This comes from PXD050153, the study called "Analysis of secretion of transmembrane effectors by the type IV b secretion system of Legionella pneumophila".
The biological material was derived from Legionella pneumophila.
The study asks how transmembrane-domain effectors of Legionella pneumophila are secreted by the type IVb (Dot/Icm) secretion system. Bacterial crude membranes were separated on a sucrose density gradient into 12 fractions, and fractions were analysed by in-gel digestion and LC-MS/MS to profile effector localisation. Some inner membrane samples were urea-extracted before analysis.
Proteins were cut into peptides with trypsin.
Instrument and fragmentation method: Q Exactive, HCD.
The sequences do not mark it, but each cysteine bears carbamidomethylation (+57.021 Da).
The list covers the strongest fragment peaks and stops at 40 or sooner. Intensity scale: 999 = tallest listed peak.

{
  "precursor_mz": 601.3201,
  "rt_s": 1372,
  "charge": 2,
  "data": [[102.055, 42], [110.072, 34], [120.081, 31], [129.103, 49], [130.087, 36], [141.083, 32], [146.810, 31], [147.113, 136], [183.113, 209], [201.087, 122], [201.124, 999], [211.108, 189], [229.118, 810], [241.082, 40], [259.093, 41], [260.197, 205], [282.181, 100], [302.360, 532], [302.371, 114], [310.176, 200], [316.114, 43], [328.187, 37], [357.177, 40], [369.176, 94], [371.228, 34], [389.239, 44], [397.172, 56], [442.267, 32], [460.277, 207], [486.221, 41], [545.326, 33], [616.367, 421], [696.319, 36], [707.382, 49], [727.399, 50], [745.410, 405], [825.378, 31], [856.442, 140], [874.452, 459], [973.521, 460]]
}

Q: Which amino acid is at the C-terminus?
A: That is lysine (K).

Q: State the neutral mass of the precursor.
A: Applying (m/z − 1.00728) × 2 yields 1200.626 Da.

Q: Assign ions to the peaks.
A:
102.055,a1+
129.103,y1-H2O+
130.087,y1-NH3+
147.113,y1+
201.087,int(AE)
201.124,a2+
211.108,b2-H2O+
229.118,b2+
241.082,int(EE-H2O)
259.093,int(EE)
260.197,y2+
310.176,b3-H2O+
316.114,int(EEG)
328.187,b3+
357.177,int(EGVA)
371.228,y3-H2O+
389.239,y3+
442.267,y4-H2O+
460.277,y4+
616.367,y6+
727.399,y7-H2O+
745.410,y7+
856.442,y8-H2O+
874.452,y8+
973.521,y9+

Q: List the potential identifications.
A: EVVEEGVAEIK, almost certain, 99%